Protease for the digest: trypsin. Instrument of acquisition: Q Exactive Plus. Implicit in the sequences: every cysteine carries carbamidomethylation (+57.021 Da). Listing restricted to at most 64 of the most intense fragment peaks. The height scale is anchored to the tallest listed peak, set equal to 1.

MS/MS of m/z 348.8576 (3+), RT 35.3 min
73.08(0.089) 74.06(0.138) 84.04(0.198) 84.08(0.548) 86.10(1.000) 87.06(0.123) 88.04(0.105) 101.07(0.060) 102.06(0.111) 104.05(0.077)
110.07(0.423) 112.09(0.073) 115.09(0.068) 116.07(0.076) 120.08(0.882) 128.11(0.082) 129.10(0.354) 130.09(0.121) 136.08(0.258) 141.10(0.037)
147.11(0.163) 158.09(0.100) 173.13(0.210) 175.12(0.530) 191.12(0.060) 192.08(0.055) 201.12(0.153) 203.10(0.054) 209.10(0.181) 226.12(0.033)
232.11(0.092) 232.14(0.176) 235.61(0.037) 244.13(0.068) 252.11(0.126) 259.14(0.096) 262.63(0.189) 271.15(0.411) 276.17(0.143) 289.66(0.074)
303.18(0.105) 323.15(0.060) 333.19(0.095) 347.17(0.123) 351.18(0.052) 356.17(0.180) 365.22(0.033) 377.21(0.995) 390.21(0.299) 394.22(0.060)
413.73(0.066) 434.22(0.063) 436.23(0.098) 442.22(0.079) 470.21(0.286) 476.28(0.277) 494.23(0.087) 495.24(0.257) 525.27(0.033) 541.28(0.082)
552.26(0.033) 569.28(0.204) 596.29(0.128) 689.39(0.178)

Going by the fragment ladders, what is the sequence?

Since the precursor at m/z 348.8576 has charge 3+, its neutral mass is 1043.551 Da.

From the C-terminus, the y series, with water plus one proton (19.018) as its origin:
y1 175.12: +156.10 = R
y2 276.17: +101.05 = T
y3 377.21: +101.04 = T
y4 476.28: +99.07 = V
y6 689.39: +213.11 = a gap that fits G + R, or N + V (order open)
MH+ exceeds the last y ion by 355.17, corresponding to a gap, left open

b ladder, read from the N-terminal end, beginning with a proton (1.007):
b 356.17: +355.16 = a gap, left open
b 470.21: +114.04 = N
b 569.28: +99.07 = V

That gives <355.16>NVVTTR; these steps do not settle the rest.

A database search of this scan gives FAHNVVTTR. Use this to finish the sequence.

355.16 Da is FAH, whose residues add up to 355.164.
Calculated mass 1043.551 Da; observed 1043.551 Da.

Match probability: 99%
Fragment ions: imm(T) = 74.06, imm(N) = 87.06, imm(H) = 110.07, imm(R-NH3) = 112.09, imm(F) = 120.08, y1-NH3 = 158.09, y1 = 175.12, a2 = 191.12, b4++ = 235.61, y2-NH3 = 259.14, y2 = 276.17, int AHN = 323.15, int HNV = 351.18, b3 = 356.17, y3 = 377.21, y7++ = 413.73, a4 = 442.22, b4 = 470.21, y4 = 476.28, a5 = 541.28, b5-NH3 = 552.26, b5 = 569.28, y6 = 689.39